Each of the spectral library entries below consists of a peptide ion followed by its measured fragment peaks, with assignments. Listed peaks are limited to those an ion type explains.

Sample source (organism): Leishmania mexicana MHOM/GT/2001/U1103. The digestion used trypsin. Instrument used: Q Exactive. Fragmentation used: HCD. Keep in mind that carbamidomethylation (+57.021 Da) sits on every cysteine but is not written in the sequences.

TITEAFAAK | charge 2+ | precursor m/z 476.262
187.144 : 1000 a2; 191.118 : 41 internal AF-CO; 197.128 : 29 b2-H2O; 200.139 : 26 y2-H2O; 201.086 : 23 internal EA; 201.123 : 16 y2-NH3
203.102 : 62 internal TE-CO; 213.087 : 17 internal TE-H2O; 215.139 : 81 b2; 218.150 : 116 y2; 219.113 : 87 internal AF; 231.097 : 162 internal TE
284.124 : 42 internal TEA-H2O; 289.187 : 142 y3; 290.150 : 78 internal AFA; 302.134 : 219 internal TEA; 330.146 : 27 internal EAF-H2O; 348.155 : 31 internal EAF
419.192 : 15 internal EAFA; 436.255 : 99 y4; 449.202 : 54 internal TEAF; 507.293 : 113 y5; 636.336 : 45 y6; 737.383 : 221 y7
P(correct): 99%

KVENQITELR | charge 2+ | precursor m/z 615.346
201.124 : 88 internal VE-CO; 210.160 : 65 b2-H2O; 211.144 : 52 b2-NH3; 228.171 : 55 b2; 229.118 : 142 internal VE; 231.097 : 42 internal TE
243.108 : 68 internal NQ; 271.176 : 83 y2-NH3; 288.203 : 404 y2; 339.202 : 79 b3-H2O; 354.140 : 73 internal ENQ-H2O; 357.212 : 59 b3
372.149 : 60 internal ENQ; 417.245 : 55 y3; 518.294 : 230 y4; 631.376 : 237 y5; 741.418 : 41 y6-H2O; 742.410 : 78 y6-NH3
759.434 : 199 y6; 856.457 : 68 y7-NH3; 873.478 : 424 y7; 984.513 : 124 y8-H2O; 985.501 : 126 y8-NH3; 1002.521 : 1000 y8
1101.590 : 521 y9
P(correct): 99%

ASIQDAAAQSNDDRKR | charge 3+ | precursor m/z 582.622
187.072 : 230 internal DA; 200.103 : 197 internal AQ; 242.149 : 178 internal IQ; 244.092 : 331 internal QD; 254.148 : 334 b3-H2O; 258.108 : 382 internal DAA
303.214 : 252 y2; 315.130 : 105 internal QDA; 329.146 : 90 internal DAAA; 459.314 : 462 y3; 501.245 : 106 y8-NH3(2+); 545.270 : 381 y9(2+)
557.322 : 236 y4-NH3; 574.340 : 202 y4; 580.792 : 360 y10(2+); 607.301 : 173 y11-H2O(2+); 616.310 : 1000 y11(2+); 665.317 : 254 y12-NH3(2+)
673.825 : 767 y12(2+); 674.324 : 834 y12(2+) isotope; 728.846 : 282 y13-H2O(2+); 729.345 : 634 y13-NH3(2+); 737.850 : 526 y13(2+); 738.354 : 863 y13(2+) isotope
786.387 : 199 b15(2+); 873.418 : 364 y7-NH3; 1057.507 : 102 b11
P(correct): 99%

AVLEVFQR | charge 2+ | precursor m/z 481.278
185.165 : 72 internal VL-CO; 201.123 : 73 internal EV-CO; 213.160 : 37 internal VL; 215.139 : 324 internal LE-CO; 229.117 : 55 internal EV; 243.134 : 354 internal LE
276.135 : 128 internal FQ; 284.197 : 62 b3; 286.151 : 212 y2-NH3; 303.177 : 102 y2; 342.202 : 95 internal VLE; 433.221 : 146 y3-NH3
450.246 : 376 y3; 532.287 : 66 y4-NH3; 549.314 : 859 y4; 659.371 : 40 b6; 660.345 : 148 y5-H2O; 678.356 : 850 y5
791.440 : 1000 y6
P(correct): 99%

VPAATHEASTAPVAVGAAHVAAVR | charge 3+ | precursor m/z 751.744
197.128 : 260 b2; 237.134 : 74 internal HV; 239.113 : 67 internal TH; 240.134 : 72 internal PAA; 267.109 : 84 internal HE; 268.165 : 305 b3
326.697 : 97 y6(2+); 341.218 : 119 internal VAAV; 416.261 : 263 y4; 426.245 : 66 y9(2+); 474.231 : 87 b10-H2O(2+); 509.750 : 85 b11-H2O(2+)
515.330 : 265 y5; 652.390 : 284 y6; 706.354 : 123 b7; 723.424 : 289 y7; 777.384 : 128 b8; 794.465 : 219 y8
851.483 : 1000 y9; 947.464 : 135 b10-H2O; 950.552 : 414 y10; 965.469 : 89 b10; 1018.497 : 263 b11-H2O; 1021.590 : 482 y11
1036.504 : 417 b11; 1120.661 : 122 y12; 1217.708 : 248 y13
P(correct): 99%